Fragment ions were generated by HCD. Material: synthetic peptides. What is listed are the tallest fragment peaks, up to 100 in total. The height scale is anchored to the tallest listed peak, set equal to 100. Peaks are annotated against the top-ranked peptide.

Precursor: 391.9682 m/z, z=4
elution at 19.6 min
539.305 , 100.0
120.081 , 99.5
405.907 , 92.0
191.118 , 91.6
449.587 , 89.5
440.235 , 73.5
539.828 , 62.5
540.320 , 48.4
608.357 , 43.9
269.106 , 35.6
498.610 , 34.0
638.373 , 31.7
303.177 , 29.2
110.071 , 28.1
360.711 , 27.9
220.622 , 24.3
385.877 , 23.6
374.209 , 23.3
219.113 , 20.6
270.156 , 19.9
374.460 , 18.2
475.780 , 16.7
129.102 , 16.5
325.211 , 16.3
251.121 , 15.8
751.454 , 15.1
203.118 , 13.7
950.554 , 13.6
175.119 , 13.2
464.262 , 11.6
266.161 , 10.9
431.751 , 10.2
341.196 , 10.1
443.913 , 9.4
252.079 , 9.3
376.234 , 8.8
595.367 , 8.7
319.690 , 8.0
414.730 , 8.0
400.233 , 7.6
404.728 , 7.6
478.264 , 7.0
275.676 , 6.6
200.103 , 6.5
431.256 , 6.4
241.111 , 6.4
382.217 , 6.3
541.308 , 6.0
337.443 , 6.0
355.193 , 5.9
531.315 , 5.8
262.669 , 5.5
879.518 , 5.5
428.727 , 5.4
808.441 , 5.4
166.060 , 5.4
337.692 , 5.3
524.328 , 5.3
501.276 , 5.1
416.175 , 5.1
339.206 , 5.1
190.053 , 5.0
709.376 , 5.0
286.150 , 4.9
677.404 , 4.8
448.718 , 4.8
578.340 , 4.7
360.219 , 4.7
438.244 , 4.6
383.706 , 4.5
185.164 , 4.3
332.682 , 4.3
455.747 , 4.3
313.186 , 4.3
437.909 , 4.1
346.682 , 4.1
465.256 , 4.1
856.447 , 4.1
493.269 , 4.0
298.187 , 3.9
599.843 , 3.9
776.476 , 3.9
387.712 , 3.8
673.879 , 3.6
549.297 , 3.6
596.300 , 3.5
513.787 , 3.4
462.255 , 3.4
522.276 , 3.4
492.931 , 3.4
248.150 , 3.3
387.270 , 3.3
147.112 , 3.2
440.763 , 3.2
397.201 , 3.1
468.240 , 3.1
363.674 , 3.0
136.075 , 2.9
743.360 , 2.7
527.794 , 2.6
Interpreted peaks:
m/z 175.119: y1
m/z 303.177: y2
m/z 440.235: y3
m/z 220.622: y3^2
m/z 539.305: y4
m/z 270.156: y4^2
m/z 638.373: y5
m/z 319.690: y5^2
m/z 751.454: y6
m/z 376.234: y6^2
m/z 879.518: y7
m/z 950.554: y8
m/z 475.780: y8^2
m/z 539.828: y9^2
m/z 360.219: y9^3
m/z 608.357: y10^2
m/z 405.907: y10^3
m/z 673.879: y11^2
m/z 449.587: y11^3
m/z 337.443: y11^4
m/z 498.610: y12^3
m/z 374.209: y12^4
m/z 219.113: b2
m/z 286.150: y2-NH3
m/z 522.276: y4-NH3
m/z 431.751: y7-NH3^2
m/z 531.315: y9-NH3^2
m/z 599.843: y10-NH3^2
m/z 191.118: a2
m/z 387.712: precursor-NH3^4
m/z 200.103: int AQ
m/z 241.111: int MH-CO
m/z 266.161: int HK
m/z 269.106: int MH
m/z 313.186: int AQL
m/z 397.201: int MHK
m/z 416.175: int FMH
m/z 464.262: int VVHQ
m/z 465.256: int HKAQ
m/z 468.240: int MHKA
m/z 110.071: H immonium
m/z 120.081: F immonium
m/z 337.692: y11^4+i
m/z 374.460: y12^4+i
Hits:
  AFMHKAQLVVHQR (99%)
Mods: none; Theoretical neutral mass: 1563.8456 Da; Intensity explained: 73%; Precursor neutral mass: 1563.844 Da; Residues whose order the peaks leave open: none